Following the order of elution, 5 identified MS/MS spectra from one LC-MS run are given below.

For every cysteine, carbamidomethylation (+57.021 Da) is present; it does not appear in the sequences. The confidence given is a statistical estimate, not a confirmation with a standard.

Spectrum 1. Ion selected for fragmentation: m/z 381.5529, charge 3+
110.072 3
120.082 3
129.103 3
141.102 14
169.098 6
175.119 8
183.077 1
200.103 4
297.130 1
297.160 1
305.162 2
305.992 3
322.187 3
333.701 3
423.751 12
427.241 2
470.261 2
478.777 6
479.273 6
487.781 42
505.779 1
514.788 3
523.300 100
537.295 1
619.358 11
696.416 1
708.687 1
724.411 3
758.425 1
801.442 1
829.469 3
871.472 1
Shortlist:
1) PAQARPTVFR, 99%
Mass error: +1.1 ppm
Share of listed intensity explained: 90%
Explained peaks: [(175.119, "y1+ +R"), (322.187, "y2+ +F"), (619.358, "y5+ +PTV"), (423.751, "y7++ +AR"), (487.781, "y8++ +Q"), (523.300, "y9++ +A"), (169.098, "b2+ +PA"), (297.160, "b3+ +Q"), (305.162, "y2-NH3+"), (758.425, "y6-NH3+"), (829.469, "y7-NH3+"), (478.777, "y8-H2O++"), (479.273, "y8-NH3++"), (514.788, "y9-NH3++"), (141.102, "a2+"), (200.103, "internal-AQ"), (427.241, "internal-AQAR"), (120.082, "imm F")]

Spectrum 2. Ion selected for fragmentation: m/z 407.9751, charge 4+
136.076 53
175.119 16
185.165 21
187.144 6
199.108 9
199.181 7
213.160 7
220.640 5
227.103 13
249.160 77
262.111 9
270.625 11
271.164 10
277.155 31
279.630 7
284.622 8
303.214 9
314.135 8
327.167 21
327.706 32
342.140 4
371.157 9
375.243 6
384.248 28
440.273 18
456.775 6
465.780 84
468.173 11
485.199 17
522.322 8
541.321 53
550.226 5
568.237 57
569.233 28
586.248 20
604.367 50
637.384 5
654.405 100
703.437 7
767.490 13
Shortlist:
1) PESGNTLYILTHKR, 99%
Mass error: +1.9 ppm
Share of listed intensity explained: 79%
Explained peaks: [(175.119, "y1+ +R"), (303.214, "y2+ +K"), (440.273, "y3+ +H"), (220.640, "y3++"), (541.321, "y4+ +T"), (271.164, "y4++"), (654.405, "y5+ +L"), (327.706, "y5++"), (767.490, "y6+ +I"), (384.248, "y6++"), (465.780, "y7++ +Y"), (522.322, "y8++ +L"), (227.103, "b2+ +PE"), (314.135, "b3+ +S"), (371.157, "b4+ +G"), (485.199, "b5+ +N"), (586.248, "b6+ +T"), (637.384, "y5-NH3+"), (375.243, "y6-H2O++"), (456.775, "y7-H2O++"), (468.173, "b5-NH3+"), (568.237, "b6-H2O+"), (199.108, "a2+"), (249.160, "internal-LY-CO"), (277.155, "internal-LY"), (136.076, "imm Y")]

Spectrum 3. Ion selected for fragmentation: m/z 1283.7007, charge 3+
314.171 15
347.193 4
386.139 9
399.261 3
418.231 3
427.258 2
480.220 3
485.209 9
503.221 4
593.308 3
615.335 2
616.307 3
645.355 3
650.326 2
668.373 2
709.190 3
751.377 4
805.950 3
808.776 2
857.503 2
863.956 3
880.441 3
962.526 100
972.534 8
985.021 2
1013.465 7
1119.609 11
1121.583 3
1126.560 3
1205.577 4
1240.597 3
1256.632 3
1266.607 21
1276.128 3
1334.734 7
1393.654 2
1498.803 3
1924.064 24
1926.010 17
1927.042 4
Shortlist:
1) [+42.0106]-FVERRISALPVVDESGKVVDIYSKFDVINLAAEK, 90%
Mass error: +2.0 ppm
Share of listed intensity explained: 64%
Explained peaks: [(347.193, "y3+ +AEK"), (418.231, "y4+ +A"), (645.355, "y6+ +NL"), (857.503, "y8+ +VI"), (972.534, "y9+ +D"), (1119.609, "y10+ +F"), (1334.734, "y12+ +SK"), (805.950, "y14++ +IY"), (1924.064, "y17+ +VVD"), (962.526, "y17++"), (1926.010, "b17+"), (314.171, "y6-H2O++"), (427.258, "internal-VVDI")]

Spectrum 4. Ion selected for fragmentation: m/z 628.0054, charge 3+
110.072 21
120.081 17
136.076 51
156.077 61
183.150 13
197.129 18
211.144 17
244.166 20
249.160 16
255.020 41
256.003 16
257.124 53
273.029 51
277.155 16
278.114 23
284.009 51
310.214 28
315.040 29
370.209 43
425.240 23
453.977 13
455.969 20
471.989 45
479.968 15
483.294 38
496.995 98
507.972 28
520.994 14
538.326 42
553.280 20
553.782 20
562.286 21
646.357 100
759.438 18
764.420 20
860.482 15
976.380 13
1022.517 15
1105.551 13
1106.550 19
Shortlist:
1) LPVIDPESGNTLYILTH, 99%
Mass error: +3.2 ppm
Share of listed intensity explained: 52%
Explained peaks: [(156.077, "y1+ +H"), (257.124, "y2+ +T"), (370.209, "y3+ +L"), (483.294, "y4+ +I"), (646.357, "y5+ +Y"), (759.438, "y6+ +L"), (860.482, "y7+ +T"), (211.144, "b2+ +LP"), (310.214, "b3+ +V"), (538.326, "b5+ +ID"), (764.420, "b7+ +PE"), (1022.517, "b10+ +SGN"), (1105.551, "b11-H2O+"), (183.150, "a2+"), (197.129, "internal-PV"), (249.160, "internal-LY-CO"), (277.155, "internal-LY"), (425.240, "internal-PVID"), (110.072, "imm H"), (136.076, "imm Y")]

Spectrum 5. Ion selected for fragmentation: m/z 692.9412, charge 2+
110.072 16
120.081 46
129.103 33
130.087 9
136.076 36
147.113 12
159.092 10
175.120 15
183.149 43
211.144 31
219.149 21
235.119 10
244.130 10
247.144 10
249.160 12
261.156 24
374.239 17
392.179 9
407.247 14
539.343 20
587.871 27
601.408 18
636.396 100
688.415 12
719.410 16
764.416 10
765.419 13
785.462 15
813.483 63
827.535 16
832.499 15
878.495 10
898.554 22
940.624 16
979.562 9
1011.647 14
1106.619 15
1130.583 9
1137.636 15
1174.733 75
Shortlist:
1) LPPHLLQVILNK, 99%
Mass error: +5.5 ppm
Share of listed intensity explained: 57%
Explained peaks: [(147.113, "y1+ +K"), (261.156, "y2+ +N"), (374.239, "y3+ +L"), (827.535, "y7+"), (940.624, "y8+ +L"), (539.343, "y9++ +H"), (1174.733, "y10+ +P"), (587.871, "y10++"), (636.396, "y11++ +P"), (211.144, "b2+ +LP"), (898.554, "b8+"), (1011.647, "b9+ +I"), (129.103, "y1-H2O+"), (130.087, "y1-NH3+"), (244.130, "y2-NH3+"), (183.149, "a2+"), (235.119, "internal-PH"), (688.415, "internal-PHLLQV"), (110.072, "imm H")]

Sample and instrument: The sample material stems from Homo sapiens. Fragmentation | HCD.